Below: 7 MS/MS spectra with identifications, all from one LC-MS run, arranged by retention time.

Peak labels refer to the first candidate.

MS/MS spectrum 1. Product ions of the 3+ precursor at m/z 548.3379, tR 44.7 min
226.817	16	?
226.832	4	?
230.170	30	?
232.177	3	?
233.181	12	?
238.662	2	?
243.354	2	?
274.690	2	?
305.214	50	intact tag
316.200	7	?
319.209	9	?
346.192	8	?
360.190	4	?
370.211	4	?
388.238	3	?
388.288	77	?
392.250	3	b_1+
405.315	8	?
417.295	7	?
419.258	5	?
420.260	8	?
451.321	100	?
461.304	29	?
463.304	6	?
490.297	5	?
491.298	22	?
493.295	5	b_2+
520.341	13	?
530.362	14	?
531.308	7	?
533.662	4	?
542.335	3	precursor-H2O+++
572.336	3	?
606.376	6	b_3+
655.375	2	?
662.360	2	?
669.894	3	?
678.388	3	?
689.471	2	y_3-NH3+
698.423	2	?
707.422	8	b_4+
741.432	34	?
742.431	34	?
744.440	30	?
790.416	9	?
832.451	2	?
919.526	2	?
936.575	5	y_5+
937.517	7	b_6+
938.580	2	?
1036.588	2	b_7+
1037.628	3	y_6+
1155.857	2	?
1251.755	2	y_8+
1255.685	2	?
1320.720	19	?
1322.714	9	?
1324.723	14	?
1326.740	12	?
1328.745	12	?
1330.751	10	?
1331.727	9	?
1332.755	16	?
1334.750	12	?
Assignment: [TMTpro]-STLTTEVK[TMTpro]R [0.90]
Error: +0.5 ppm; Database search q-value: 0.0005; Order not shown by the fragments: T5-E6, K8-R9

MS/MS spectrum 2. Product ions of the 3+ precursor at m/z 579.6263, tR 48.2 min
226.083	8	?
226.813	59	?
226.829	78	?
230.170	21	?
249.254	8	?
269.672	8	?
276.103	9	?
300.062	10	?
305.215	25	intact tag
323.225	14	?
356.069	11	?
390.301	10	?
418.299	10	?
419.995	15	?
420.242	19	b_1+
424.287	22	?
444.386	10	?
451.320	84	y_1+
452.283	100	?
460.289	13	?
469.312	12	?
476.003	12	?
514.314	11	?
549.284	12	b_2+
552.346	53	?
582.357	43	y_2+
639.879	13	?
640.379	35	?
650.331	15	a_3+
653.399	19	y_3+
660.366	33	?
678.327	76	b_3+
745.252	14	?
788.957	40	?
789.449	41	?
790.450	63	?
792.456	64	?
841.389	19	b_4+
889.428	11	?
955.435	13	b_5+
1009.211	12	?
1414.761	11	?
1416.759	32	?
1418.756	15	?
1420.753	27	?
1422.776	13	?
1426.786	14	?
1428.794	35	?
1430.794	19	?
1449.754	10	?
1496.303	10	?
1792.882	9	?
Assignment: [TMTpro]-DEEYNEAMK[TMTpro] [0.99]
Error: -0.8 ppm; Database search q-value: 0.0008; Order not shown by the fragments: none

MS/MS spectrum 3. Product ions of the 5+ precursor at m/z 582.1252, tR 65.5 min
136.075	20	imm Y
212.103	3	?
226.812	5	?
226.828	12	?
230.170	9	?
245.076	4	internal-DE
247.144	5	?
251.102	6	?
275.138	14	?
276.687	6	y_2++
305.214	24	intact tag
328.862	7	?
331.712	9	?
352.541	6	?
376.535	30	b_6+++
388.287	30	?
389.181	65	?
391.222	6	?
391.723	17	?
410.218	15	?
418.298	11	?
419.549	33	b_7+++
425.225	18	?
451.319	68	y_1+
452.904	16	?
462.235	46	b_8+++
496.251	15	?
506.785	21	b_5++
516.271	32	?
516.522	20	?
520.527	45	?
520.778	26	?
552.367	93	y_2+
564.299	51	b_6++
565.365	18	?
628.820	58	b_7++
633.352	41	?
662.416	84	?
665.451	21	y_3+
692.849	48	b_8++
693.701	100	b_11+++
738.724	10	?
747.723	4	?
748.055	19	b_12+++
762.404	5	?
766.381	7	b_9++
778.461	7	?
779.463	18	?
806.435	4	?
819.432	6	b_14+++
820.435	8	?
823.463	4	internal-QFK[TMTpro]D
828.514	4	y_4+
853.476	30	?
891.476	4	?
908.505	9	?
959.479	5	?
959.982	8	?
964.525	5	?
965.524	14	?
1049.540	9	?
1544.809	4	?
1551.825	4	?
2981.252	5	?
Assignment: [TMTpro]-RVWEHDEQFK[TMTpro]DYLTK[TMTpro] [0.99]
Error: -0.4 ppm; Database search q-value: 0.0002; Order not shown by the fragments: R1-H5, K10-D11

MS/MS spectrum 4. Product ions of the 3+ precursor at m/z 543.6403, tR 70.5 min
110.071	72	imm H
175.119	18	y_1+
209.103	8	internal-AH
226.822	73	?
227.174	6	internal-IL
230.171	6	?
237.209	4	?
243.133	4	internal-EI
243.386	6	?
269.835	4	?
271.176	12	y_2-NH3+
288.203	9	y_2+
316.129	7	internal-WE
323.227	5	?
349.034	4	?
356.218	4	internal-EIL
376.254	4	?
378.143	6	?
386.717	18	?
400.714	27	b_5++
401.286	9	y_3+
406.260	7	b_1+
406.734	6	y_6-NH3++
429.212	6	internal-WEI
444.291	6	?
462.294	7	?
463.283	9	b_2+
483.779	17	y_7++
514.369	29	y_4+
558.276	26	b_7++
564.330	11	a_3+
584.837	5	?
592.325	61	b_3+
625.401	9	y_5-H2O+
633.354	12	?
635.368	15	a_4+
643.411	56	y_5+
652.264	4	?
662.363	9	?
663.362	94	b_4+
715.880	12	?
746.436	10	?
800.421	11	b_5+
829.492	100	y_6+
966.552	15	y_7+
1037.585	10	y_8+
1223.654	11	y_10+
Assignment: [TMTpro]-TGEAHWEILLR [0.99]
Error: -1.0 ppm; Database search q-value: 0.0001; Order not shown by the fragments: none

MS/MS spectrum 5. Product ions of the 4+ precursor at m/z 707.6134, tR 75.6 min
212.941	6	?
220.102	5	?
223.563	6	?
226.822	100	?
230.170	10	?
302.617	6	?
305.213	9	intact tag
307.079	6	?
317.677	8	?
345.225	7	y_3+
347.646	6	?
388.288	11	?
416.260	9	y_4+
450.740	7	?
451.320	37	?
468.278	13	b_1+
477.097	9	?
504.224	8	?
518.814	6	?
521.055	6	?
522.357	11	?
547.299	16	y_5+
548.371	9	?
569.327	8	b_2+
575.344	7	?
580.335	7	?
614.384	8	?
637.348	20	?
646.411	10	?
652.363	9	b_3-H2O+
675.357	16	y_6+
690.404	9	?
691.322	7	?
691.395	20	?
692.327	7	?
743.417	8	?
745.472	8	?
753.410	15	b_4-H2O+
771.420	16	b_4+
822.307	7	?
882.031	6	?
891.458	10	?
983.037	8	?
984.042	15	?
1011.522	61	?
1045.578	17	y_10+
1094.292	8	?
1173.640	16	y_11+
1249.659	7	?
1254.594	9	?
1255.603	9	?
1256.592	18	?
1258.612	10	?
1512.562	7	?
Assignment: [TMTpro]-YTTTFENADGIHQGTLVQMAGLR [0.90]
Error: -1.8 ppm; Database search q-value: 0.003; Order not shown by the fragments: F5-H12, G14-V17, G21-R23

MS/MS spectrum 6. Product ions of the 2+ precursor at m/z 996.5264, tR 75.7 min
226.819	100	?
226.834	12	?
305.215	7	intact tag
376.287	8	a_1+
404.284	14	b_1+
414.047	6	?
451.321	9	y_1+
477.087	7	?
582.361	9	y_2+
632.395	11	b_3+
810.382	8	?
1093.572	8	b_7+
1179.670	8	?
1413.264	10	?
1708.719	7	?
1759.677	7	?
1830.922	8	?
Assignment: [TMTpro]-VLDMQMASTEMK[TMTpro] [0.90]
Error: -0.2 ppm; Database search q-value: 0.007; Order not shown by the fragments: L2-D3, M4-A7, S8-E10

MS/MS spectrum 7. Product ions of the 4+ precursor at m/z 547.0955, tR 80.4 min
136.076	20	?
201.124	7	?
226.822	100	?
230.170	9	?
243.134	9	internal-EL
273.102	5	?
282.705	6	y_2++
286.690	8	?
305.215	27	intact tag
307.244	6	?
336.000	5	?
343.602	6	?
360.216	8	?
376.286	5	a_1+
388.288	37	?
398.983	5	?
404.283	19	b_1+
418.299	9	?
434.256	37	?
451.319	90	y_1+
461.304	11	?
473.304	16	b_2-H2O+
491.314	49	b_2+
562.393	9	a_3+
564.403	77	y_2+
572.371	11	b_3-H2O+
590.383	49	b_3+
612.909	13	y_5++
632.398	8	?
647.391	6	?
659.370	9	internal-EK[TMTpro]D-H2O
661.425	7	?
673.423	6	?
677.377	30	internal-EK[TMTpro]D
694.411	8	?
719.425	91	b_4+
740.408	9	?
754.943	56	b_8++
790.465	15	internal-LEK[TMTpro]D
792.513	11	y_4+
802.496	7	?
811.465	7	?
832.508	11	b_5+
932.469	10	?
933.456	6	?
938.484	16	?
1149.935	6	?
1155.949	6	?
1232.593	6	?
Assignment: [TMTpro]-VSVELEK[TMTpro]DLLK[TMTpro] [0.99]
Error: -1.0 ppm; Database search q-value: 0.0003; Order not shown by the fragments: none

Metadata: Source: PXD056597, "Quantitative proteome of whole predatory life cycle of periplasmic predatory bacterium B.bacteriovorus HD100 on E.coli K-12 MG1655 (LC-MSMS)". Sample species: Bdellovibrio bacteriovorus HD100. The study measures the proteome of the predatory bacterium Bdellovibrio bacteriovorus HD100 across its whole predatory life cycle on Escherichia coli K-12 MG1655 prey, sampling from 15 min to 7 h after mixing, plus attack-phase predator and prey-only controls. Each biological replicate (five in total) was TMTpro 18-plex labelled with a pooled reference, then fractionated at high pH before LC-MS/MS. Experimental condition: strain: HD100 and K-12 MG1655; material: cell pellet; genotype: wild type; medium: Ca/HEPES buffer. Protein cleavage by trypsin. Analysis was carried out on Orbitrap Fusion Lumos.